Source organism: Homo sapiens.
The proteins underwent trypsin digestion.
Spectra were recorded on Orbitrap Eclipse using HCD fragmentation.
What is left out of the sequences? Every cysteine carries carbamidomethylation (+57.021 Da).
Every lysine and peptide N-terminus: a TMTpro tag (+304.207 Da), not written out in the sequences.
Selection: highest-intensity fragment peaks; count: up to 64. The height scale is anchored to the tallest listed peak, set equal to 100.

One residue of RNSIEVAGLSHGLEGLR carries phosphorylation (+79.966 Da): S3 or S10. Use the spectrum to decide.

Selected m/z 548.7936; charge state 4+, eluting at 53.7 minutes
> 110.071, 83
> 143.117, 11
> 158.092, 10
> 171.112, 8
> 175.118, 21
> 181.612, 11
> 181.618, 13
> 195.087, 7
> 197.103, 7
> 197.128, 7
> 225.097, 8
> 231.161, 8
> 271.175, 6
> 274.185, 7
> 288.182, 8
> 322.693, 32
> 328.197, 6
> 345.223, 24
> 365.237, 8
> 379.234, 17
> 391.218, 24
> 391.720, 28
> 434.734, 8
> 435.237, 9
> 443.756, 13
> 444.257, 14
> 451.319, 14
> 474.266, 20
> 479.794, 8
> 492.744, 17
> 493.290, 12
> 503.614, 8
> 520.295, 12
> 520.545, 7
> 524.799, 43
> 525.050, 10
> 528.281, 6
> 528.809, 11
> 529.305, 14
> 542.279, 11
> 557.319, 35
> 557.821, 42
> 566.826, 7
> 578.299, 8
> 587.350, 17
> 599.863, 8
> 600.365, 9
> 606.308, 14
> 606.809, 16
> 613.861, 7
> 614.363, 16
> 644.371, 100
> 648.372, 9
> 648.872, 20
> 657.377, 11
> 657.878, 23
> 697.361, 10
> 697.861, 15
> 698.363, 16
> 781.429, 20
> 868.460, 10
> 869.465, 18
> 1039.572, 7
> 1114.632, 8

The modification is on S3: RNS[Phospho]IEVAGLSHGLEGLR. b5 2+ at 492.744, b6 2+ at 542.279 and b8 2+ at 606.308: consistent with S3, not with S10.

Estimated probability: 99%
Peak assignments:
644.371,y6
110.071,imm H
557.821,b8-H3PO4 2+ iso1
557.319,b8-H3PO4 2+
322.693,y6 2+
391.218,y7 2+
345.223,y3
175.118,y1
781.429,y7
474.266,y4
379.234,b4-H3PO4 2+
492.744,b5 2+
587.350,y5
698.363,b10-H2O 2+ iso2
606.809,b8 2+ iso1
697.861,b10-H2O 2+ iso1
444.257,b5-H3PO4 2+ iso1
606.308,b8 2+
443.756,b5-H3PO4 2+
493.290,b6-H3PO4 2+
657.377,b10-H3PO4 2+
542.279,b6 2+
143.117,internal VA-CO
528.809,b7-H3PO4 2+
158.092,y1-NH3
697.361,b10-H2O 2+
868.460,y8
435.237,y8 2+ iso1
231.161,b1 2+
225.097,internal SH
288.182,b2 2+
434.734,y8 2+
171.112,internal VA
197.103,internal SH-CO
195.087,internal HG
613.861,b9-H3PO4 2+
328.197,y3-NH3
271.175,y2-NH3